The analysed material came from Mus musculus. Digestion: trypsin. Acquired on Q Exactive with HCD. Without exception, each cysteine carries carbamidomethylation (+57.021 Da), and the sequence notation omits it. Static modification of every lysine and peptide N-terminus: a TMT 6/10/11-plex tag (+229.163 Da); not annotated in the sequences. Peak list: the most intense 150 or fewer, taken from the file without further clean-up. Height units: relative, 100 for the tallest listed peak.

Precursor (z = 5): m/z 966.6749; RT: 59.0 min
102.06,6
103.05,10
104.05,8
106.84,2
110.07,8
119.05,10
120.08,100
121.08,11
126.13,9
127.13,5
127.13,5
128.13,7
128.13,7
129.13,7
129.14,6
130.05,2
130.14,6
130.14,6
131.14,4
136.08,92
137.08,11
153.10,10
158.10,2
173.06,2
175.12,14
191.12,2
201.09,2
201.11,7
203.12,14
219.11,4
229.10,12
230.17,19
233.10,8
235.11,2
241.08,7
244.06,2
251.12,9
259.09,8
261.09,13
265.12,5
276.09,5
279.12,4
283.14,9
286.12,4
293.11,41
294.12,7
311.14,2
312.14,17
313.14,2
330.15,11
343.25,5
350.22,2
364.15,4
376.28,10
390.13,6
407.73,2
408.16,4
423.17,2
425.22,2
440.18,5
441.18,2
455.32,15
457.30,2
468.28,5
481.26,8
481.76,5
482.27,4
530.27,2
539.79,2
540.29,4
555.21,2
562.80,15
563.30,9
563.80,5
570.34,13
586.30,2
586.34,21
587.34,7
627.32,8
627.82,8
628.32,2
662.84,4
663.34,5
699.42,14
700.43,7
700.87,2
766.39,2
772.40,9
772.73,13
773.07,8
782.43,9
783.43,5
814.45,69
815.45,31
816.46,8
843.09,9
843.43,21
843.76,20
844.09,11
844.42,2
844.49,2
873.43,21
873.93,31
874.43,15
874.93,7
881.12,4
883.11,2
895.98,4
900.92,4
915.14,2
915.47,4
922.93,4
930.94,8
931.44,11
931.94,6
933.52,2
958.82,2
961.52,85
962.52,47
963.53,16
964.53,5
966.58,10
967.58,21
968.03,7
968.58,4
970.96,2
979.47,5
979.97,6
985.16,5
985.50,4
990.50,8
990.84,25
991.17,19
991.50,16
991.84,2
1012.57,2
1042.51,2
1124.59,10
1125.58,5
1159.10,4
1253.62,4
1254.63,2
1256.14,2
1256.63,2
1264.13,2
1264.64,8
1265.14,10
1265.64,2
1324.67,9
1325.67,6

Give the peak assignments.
{"175.12": "y1", "468.28": "y3", "530.27": "y8(2+)", "700.87": "y11(2+)", "873.43": "y14(2+)", "930.94": "y15(2+)", "979.47": "y16(2+)", "772.40": "y17(3+)", "1264.13": "y19(2+)", "843.09": "y19(3+)", "990.50": "y23(3+)", "343.25": "b1", "457.30": "b2", "586.34": "b3", "699.42": "b4", "814.45": "b5", "961.52": "b6", "1124.59": "b7", "1253.62": "b8", "1324.67": "b9", "1042.51": "y8-17", "970.96": "y16-17(2+)", "933.52": "a6", "191.12": "internal AF-28", "201.09": "internal EA", "201.11": "internal PM-28", "219.11": "internal AF", "229.10": "internal PM", "233.10": "internal MT", "235.11": "internal SF", "241.08": "internal EE-18", "251.12": "internal FM-28", "259.09": "internal EE", "261.09": "internal ME", "265.12": "internal YE-28", "279.12": "internal FM", "283.14": "internal FY-28", "293.11": "internal YE", "311.14": "internal FY", "312.14": "internal PMT-18", "330.15": "internal PMT", "364.15": "internal YEA", "390.13": "internal MEE", "408.16": "internal FME", "440.18": "internal FYE", "455.32": "internal KP", "555.21": "internal DFYE", "570.34": "internal PDK", "782.43": "internal PDKPN[Deamidated]", "102.06": "immonium E", "104.05": "immonium M", "110.07": "immonium H", "120.08": "immonium F", "136.08": "immonium Y", "230.17": "whole tag", "126.13": "reporter", "127.13": "reporter", "127.13": "reporter", "128.13": "reporter", "128.13": "reporter", "129.13": "reporter", "129.14": "reporter", "130.14": "reporter", "130.14": "reporter", "131.14": "reporter", "121.08": "immonium F isotope", "137.08": "immonium Y isotope", "294.12": "internal YE isotope", "313.14": "internal PMT-18 isotope", "441.18": "internal FYE isotope", "587.34": "b3 isotope", "700.43": "b4 isotope", "772.73": "y17(3+) isotope", "773.07": "y17(3+) 2nd isotope", "783.43": "internal PDKPN[Deamidated] isotope", "815.45": "b5 isotope", "816.46": "b5 2nd isotope", "843.43": "y19(3+) isotope", "843.76": "y19(3+) 2nd isotope", "844.09": "y19(3+) 3rd isotope", "873.93": "y14(2+) isotope", "874.43": "y14(2+) 2nd isotope", "874.93": "y14(2+) 3rd isotope", "931.44": "y15(2+) isotope", "931.94": "y15(2+) 2nd isotope", "962.52": "b6 isotope", "963.53": "b6 2nd isotope", "964.53": "b6 3rd isotope", "979.97": "y16(2+) isotope", "990.84": "y23(3+) isotope", "991.17": "y23(3+) 2nd isotope", "991.50": "y23(3+) 3rd isotope", "1254.63": "b8 isotope", "1325.67": "b9 isotope"}

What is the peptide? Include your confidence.
LNEIDFYEAFMEEPMTIPDKPN[Deamidated]SEEEIVSFVEEHRR (prob. 95%)

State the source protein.
Calsequestrin-1 (Casq1, O09165), residues 226 to 261.

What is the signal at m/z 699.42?
What appears at m/z 699.42 is b4, namely the first 4 residues (LNEI), charge 1+.

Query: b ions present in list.
b1, b2, b3, b4, b5, b6, b7, b8 and b9.

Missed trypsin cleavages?
1, located after R35.